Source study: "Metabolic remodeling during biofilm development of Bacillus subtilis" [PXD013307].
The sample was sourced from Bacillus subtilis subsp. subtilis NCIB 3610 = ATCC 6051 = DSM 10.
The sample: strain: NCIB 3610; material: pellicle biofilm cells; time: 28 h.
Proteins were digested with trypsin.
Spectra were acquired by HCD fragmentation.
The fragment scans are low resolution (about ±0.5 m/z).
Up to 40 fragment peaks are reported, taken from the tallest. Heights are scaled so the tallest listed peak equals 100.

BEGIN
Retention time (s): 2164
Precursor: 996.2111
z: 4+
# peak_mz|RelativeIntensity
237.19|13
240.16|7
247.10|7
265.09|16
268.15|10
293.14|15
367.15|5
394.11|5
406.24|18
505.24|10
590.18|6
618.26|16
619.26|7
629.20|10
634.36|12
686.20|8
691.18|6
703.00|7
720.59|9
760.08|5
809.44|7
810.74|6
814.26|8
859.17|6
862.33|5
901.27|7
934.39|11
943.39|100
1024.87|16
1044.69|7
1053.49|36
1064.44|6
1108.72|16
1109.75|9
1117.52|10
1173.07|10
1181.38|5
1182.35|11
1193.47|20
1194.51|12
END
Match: GIC(cam)SMHGASYEYTYEQGYPAVVNHPAETNHLVSTAK, 99%
Chemical formula: C174H257N47O57S2
Precursor mass error: +1.4 ppm
Intensity explained: 68%
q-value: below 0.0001
From protein: Putative amidohydrolase YhaA (yhaA, O07598)
Protein positions: 285-320
Neutral mass: 3980.815 Da
Order taken from the database: G1-H6, G7-A8, Y12-Y14, P19-A20, N23-H24, P25-H30, S33-K36
Ion assignments: y18²⁺ 943.39, y20²⁺ 1053.49, b11 1193.47, y4 406.24, y6 618.26, y19²⁺ 1024.87, y12²⁺ 634.36, b11 13C 1194.51, y18-NH3²⁺ or y18-H2O²⁺ 934.39, y22-NH3²⁺ or y22-H2O²⁺ 1173.07, y5 505.24, y21²⁺ 1117.52, y18³⁺ 629.20, b8 814.26, b6 686.20, y15²⁺ 809.44, b9 901.27, y6 13C 619.26, y16²⁺ 859.17, b14²⁺ 810.74, b10 1064.44, y14²⁺ 760.08